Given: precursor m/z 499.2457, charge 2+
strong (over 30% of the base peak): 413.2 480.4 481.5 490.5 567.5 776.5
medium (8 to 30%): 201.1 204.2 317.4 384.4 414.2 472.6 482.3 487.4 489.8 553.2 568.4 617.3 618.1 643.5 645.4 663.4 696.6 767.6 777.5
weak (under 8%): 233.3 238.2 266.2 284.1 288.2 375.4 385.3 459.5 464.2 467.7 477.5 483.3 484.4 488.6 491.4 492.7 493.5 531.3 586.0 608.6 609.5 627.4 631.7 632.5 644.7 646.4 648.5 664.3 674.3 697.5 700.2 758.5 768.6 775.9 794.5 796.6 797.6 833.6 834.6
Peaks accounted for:
mz,ion
204.2,y2
317.4,y3
384.4,y7^2+
413.2,b4-H2O
414.2,b4-H2O iso1
480.4,y4
490.5,prec-H2O^2+
567.5,y5
568.4,y5 iso1
663.4,b6-H2O
664.3,b6-H2O iso1
696.6,y6
697.5,y6 iso1
767.6,y7
768.6,y7 iso1
776.5,b7-H2O
777.5,b7-H2O iso1
794.5,b7
833.6,b8-H2O
834.6,b8-H2O iso1
Assignment: ETAESYLGK
Match probability: 99%
Chemical formula: C43H68N10O17
Calculated monoisotopic mass: 996.4764 Da
Error: +0.5 ppm
Bond coverage: 6 of 8
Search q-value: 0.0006
Neutral mass: 996.477 Da
Order taken from the database: E1-T2, G8-K9

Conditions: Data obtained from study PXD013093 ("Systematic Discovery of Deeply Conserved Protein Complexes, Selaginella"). Sample: Selaginella moellendorffii. Digestion was done with trypsin. Acquisition was done on Orbitrap Fusion Lumos. Fragment masses are of low resolution, good to about 0.5 m/z.